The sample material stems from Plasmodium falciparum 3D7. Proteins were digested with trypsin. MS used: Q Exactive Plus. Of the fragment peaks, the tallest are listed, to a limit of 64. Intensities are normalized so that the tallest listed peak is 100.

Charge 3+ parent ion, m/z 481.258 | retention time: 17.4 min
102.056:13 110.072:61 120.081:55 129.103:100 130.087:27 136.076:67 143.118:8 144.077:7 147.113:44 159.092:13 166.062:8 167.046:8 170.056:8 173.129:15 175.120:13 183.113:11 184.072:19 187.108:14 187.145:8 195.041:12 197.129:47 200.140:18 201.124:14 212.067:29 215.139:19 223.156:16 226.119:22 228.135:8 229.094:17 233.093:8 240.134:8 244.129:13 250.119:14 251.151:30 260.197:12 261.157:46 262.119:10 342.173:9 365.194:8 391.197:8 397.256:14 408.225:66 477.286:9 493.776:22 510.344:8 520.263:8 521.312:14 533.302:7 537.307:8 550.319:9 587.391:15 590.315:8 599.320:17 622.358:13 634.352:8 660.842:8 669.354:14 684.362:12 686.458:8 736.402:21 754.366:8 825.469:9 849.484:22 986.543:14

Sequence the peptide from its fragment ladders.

The precursor at m/z 481.258, charge 3+, has a neutral mass of 1440.752 Da.

Starting from water plus a proton (19.018), the y series reads from the C-terminus:
y1 147.113: +128.095 = K
y2 261.157: +114.044 = N
y3 408.225: +147.068 = F
y4 521.312: +113.087 = L/I
y5 622.358: +101.046 = T
y6 736.402: +114.044 = N
y7 849.484: +113.082 = L/I
y8 986.543: +137.059 = H
Gap from the last y ion to MH+: 455.22 = a gap of unknown composition

Combined: [455.22 Da]HLNTLFNK. These steps give only the mass of each gap. L is written for L/I.

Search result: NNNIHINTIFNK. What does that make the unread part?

Gap 455.22 -> NNNI (455.213)
The whole peptide comes to 1440.747 Da, against 1440.752 measured.

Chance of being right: 0.99
Peak identities: 129.10 is y1-H2O, 408.23 is y3, 110.07 is H immonium, 120.08 is F immonium, 261.16 is y2, 147.11 is y1, 212.07 is b2-NH3, 130.09 is y1-NH3, 849.48 is y7, 493.78 is y8 2+, 736.40 is y6, 229.09 is b2, 521.31 is y4, 986.54 is y8, 622.36 is y5, 244.13 is y2-NH3, 550.32 is y9 2+, 391.20 is y3-NH3, 365.19 is int. NIH